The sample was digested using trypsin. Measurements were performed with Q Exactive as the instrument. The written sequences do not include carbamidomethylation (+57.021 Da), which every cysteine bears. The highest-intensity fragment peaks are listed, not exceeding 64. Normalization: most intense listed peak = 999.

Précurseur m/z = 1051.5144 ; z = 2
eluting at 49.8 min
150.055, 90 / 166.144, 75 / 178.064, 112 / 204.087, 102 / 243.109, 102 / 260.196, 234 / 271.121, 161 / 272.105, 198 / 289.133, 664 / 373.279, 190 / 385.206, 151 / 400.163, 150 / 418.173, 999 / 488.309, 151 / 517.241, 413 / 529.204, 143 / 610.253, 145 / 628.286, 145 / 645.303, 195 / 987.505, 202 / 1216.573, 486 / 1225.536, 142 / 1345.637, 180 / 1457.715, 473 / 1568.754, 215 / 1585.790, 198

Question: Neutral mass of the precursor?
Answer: Applying (m/z − 1.00728) × 2 yields 2101.014 Da.

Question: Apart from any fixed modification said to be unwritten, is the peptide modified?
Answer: None.

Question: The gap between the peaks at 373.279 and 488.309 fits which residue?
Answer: Subtraction gives 115.030, which matches the residue mass of aspartate (D) (115.027).

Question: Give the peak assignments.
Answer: 260.196 is y2 +LK; 373.279 is y3 +L; 488.309 is y4 +D; 987.505 is y8; 1216.573 is y10 +ND; 1457.715 is y12 +LQ; 289.133 is b2 +CK; 418.173 is b3 +E; 517.241 is b4 +V; 645.303 is b5 +Q; 1568.754 is y13-NH3; 271.121 is b2-H2O; 272.105 is b2-NH3; 400.163 is b3-H2O; 243.109 is QN internal

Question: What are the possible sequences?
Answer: CKEVQLQNDQNQEDLLK
Estimated confidence: 0.99

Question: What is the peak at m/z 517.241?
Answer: m/z 517.241 corresponds to b4, i.e. the first 4 residues (CKEV), charge 1+.

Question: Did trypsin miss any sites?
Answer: 1, namely after K2.